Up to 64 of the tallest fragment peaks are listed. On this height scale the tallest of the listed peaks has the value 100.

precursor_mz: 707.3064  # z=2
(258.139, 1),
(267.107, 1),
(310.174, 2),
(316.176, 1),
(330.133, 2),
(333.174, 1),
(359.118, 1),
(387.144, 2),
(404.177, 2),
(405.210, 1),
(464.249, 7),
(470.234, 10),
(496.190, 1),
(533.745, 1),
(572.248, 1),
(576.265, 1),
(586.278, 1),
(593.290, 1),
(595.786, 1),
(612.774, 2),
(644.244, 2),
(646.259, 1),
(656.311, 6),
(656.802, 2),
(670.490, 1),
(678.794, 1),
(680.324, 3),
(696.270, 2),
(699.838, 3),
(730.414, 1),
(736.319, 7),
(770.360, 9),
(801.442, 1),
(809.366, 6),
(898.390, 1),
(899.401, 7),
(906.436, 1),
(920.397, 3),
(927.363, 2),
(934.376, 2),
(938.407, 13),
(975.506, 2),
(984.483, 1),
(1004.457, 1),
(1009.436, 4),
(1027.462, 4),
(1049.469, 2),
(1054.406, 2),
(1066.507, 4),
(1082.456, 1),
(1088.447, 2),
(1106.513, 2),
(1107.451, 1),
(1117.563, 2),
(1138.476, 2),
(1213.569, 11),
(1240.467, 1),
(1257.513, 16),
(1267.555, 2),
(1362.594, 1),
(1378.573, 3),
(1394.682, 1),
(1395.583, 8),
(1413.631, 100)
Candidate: GVDDQENWHEGK
How sure: high, 99%
PTMs: none; Formula: C59H84N18O23; Calculated mass: 1412.5957 Da; Explained intensity: 23%; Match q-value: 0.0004; Species: Mus musculus; Termini: one end was not made by the enzyme
Ion assignments:
(258.139, 1) "none",
(267.107, 1) "none",
(310.174, 2) "none",
(316.176, 1) "none",
(330.133, 2) "none",
(333.174, 1) "y3",
(359.118, 1) "int DDQ",
(387.144, 2) "b4",
(404.177, 2) "none",
(405.210, 1) "none",
(464.249, 7) "none",
(470.234, 10) "y4",
(496.190, 1) "none",
(533.745, 1) "none",
(572.248, 1) "none",
(576.265, 1) "none",
(586.278, 1) "none",
(593.290, 1) "none",
(595.786, 1) "none",
(612.774, 2) "none",
(644.244, 2) "b6",
(646.259, 1) "none",
(656.311, 6) "y5",
(656.802, 2) "none",
(670.490, 1) "none",
(678.794, 1) "y11++",
(680.324, 3) "none",
(696.270, 2) "none",
(699.838, 3) "none",
(730.414, 1) "none",
(736.319, 7) "none",
(770.360, 9) "y6",
(801.442, 1) "none",
(809.366, 6) "none",
(898.390, 1) "none",
(899.401, 7) "y7",
(906.436, 1) "none",
(920.397, 3) "none",
(927.363, 2) "b8-NH3",
(934.376, 2) "none",
(938.407, 13) "none",
(975.506, 2) "none",
(984.483, 1) "none",
(1004.457, 1) "none",
(1009.436, 4) "y8-H2O",
(1027.462, 4) "y8",
(1049.469, 2) "none",
(1054.406, 2) "none",
(1066.507, 4) "none",
(1082.456, 1) "none",
(1088.447, 2) "none",
(1106.513, 2) "none",
(1107.451, 1) "none",
(1117.563, 2) "none",
(1138.476, 2) "none",
(1213.569, 11) "none",
(1240.467, 1) "y10-NH3",
(1257.513, 16) "y10",
(1267.555, 2) "none",
(1362.594, 1) "none",
(1378.573, 3) "none",
(1394.682, 1) "none",
(1395.583, 8) "none",
(1413.631, 100) "none"

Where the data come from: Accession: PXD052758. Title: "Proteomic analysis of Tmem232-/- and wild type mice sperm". The sample was prepared from Mus musculus. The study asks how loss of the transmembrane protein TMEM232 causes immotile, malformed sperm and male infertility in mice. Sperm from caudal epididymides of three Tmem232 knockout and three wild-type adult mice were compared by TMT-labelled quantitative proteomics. Conditions of this sample: material: sperm from caudal epididymis; time: 8 weeks old; multiplexed genotypes: Tmem232 knockout and wild type. Cleavage enzyme: trypsin. Source instrument: timsTOF Pro. The peak lists were processed by MaxQuant, which moves fragments of known charge to their 1+ m/z.